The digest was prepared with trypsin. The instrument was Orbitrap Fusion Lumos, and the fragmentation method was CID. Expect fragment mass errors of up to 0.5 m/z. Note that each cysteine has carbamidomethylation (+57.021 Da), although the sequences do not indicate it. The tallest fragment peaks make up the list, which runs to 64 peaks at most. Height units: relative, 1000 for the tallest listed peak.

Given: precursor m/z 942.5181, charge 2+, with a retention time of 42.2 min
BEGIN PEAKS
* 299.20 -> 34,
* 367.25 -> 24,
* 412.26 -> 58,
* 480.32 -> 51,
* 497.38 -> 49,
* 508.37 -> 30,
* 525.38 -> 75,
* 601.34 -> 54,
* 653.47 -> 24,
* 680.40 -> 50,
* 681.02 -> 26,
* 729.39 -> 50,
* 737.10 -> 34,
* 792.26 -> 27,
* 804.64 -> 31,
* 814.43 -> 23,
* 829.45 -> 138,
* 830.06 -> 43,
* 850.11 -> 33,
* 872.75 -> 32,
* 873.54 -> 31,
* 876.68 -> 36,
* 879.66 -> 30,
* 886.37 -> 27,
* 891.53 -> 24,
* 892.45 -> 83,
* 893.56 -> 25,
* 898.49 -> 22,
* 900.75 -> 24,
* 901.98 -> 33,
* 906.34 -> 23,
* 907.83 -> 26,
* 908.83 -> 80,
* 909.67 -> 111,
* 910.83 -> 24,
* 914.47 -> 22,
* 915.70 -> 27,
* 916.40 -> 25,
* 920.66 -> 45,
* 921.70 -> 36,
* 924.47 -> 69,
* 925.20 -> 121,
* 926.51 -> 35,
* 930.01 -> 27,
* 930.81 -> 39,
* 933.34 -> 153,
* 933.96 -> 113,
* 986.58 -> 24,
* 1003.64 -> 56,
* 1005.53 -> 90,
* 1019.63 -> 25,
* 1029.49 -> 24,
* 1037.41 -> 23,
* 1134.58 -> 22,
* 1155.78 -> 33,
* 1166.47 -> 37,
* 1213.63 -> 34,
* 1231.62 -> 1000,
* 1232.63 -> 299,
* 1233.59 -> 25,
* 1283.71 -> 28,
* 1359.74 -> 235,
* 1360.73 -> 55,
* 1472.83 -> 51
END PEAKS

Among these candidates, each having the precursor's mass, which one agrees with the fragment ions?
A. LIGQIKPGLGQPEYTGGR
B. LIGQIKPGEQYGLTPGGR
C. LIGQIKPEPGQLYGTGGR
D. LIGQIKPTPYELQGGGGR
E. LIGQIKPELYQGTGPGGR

E, that is, LIGQIKPELYQGTGPGGR. Matched b and y ions: 13 for A, 11 for B, 14 for C, 11 for D and 18 for E.

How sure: 99%
Fragment assignments: b_4 = 412.26, a_5 = 497.38, b_5-NH3 = 508.37, b_5 = 525.38, y_7 = 601.34, b_6 = 653.47, y_13++ = 680.40, y_8 = 729.39, y_14++ = 737.10, y_16++ = 829.45, b_8 = 879.66, y_9 = 892.45, y_9 iso1 = 893.56, precursor-H2O++ = 933.34, y_10 = 1005.53, y_11 = 1134.58, b_10 = 1155.78, y_12-H2O = 1213.63, y_12 = 1231.62, y_12 iso1 = 1232.63, b_11 = 1283.71, y_13 = 1359.74, y_13 iso1 = 1360.73, y_14 = 1472.83